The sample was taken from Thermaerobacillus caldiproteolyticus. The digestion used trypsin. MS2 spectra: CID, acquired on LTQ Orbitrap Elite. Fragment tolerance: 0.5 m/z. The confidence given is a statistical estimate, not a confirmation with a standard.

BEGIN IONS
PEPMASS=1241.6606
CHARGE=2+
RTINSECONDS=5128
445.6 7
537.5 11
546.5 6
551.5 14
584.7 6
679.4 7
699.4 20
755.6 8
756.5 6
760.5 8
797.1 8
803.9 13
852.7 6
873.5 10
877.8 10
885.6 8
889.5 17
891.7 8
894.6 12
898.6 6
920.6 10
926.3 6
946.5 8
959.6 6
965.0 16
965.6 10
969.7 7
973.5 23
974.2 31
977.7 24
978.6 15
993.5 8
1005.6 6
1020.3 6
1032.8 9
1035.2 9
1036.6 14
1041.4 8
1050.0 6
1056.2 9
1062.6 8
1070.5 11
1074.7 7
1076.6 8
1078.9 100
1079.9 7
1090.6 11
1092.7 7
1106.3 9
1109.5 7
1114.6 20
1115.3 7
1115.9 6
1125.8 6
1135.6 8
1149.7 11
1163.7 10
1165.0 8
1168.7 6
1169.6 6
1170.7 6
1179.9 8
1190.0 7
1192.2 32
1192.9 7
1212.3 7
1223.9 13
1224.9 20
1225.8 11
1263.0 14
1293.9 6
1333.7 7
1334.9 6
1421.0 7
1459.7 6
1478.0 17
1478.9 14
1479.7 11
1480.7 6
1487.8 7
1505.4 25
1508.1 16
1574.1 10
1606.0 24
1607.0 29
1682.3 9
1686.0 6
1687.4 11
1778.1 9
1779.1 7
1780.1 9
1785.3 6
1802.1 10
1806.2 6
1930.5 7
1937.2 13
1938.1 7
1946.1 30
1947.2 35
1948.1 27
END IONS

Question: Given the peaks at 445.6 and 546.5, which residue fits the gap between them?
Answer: Observed 100.9, residue mass 101.0, matched to threonine (T).

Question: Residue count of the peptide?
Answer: The peptide has 26 residues.

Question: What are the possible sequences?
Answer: VGVAPLPAGDKGSAATLGGWMTAINK, almost certain

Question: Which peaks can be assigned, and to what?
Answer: 445.6: y4, 537.5: b6, 546.5: y5, 877.8: b10, 920.6: y8, 959.6: y9-H2O, 977.7: y9, 978.6: y9 M+1, 1005.6: b11, 1062.6: b12, 1078.9: y22++, 1090.6: y10, 1114.6: y23++, 1149.7: b13, 1163.7: y24++, 1192.2: y25++, 1263.0: y12, 1333.7: y13, 1421.0: y14, 1478.0: y15, 1478.9: y15 M+1, 1606.0: y16, 1607.0: y16 M+1, 1778.1: y18, 1779.1: y18 M+1, 1806.2: b20, 1937.2: b21, 1938.1: b21 M+1, 1946.1: y20, 1947.2: y20 M+1